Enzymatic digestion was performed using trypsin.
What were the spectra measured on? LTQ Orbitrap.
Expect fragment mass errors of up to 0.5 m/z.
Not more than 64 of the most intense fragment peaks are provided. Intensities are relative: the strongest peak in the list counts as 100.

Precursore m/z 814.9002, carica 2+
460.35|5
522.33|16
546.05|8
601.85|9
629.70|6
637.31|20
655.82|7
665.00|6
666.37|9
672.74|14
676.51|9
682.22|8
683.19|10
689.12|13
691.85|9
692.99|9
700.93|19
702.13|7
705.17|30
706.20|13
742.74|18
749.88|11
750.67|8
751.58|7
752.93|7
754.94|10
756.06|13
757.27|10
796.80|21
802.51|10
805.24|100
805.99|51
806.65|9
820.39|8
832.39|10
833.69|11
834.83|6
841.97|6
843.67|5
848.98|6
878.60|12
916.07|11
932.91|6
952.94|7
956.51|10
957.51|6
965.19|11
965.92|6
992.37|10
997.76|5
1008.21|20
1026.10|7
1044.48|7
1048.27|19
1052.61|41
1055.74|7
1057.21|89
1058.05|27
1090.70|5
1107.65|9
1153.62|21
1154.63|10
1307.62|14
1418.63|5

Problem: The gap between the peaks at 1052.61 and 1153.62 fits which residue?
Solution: That is a gap of 101.01, so it matches threonine (T) (residue mass 101.05).

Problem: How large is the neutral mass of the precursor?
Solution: 1627.786 Da, the result of (m/z minus 1.00728) times 2.

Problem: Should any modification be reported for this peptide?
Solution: Yes (oxidation on M13).

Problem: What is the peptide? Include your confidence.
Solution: FSQLTSSQLDTVM[Oxidation]R 99%

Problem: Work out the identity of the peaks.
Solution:
y4	522.33
y5	637.31
y7	878.60
y9	1052.61
y10	1153.62
b9	992.37
b10	1107.65
b12	1307.62
b10-NH3	1090.70
y10+i	1154.63

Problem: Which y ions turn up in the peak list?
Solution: y4, y5, y7, y9 and y10.

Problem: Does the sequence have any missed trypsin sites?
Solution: No missed cleavages.